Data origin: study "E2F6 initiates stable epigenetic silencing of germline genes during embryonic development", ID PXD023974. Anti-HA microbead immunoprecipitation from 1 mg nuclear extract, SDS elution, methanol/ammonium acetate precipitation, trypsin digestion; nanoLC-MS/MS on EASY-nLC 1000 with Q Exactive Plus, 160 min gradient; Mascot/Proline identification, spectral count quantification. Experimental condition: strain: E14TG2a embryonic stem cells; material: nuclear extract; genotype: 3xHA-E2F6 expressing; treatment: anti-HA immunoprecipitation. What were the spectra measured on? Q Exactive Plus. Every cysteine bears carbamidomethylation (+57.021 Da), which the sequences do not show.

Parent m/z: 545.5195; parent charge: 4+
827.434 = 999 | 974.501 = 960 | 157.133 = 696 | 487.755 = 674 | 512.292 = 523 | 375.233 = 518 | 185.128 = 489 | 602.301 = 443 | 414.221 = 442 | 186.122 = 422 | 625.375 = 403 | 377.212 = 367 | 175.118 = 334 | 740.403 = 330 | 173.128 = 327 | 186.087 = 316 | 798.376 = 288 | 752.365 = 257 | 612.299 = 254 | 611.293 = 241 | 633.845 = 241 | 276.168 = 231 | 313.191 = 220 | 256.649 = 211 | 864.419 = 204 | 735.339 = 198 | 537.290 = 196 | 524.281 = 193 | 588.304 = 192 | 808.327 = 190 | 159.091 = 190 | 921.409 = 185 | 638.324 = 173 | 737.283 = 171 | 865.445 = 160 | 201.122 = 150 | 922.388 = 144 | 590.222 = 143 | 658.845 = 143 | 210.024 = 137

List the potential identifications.
LAFKCDGEANVFSDLHSLR
Estimated probability: 99%

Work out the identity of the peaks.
{"827.434": "y(7)", "974.501": "y(8)", "157.133": "a(2)", "487.755": "y(8)++", "512.292": "y(4)", "375.233": "y(3)", "185.128": "b(2)", "414.221": "y(7)++", "625.375": "y(5)", "175.118": "y(1)", "740.403": "y(6)", "173.128": "int. SL-CO", "186.087": "int. AN", "276.168": "int. FK", "313.191": "y(5)++", "256.649": "y(4)++", "735.339": "b(6)", "537.290": "y(9)++", "921.409": "b(8)", "201.122": "int. SL"}

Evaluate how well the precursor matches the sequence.
The m/z calculates to 545.5205, so the error is -1.8 ppm.

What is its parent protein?
LINE-1 type transposase domain-containing protein 1 (L1td1, Q587J6), residues 242 to 260.

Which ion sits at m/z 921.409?
m/z 921.409 is b(8): the first 8 residues (LAFKCDGE), charge 1+.

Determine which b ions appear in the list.
b2, b6 and b8.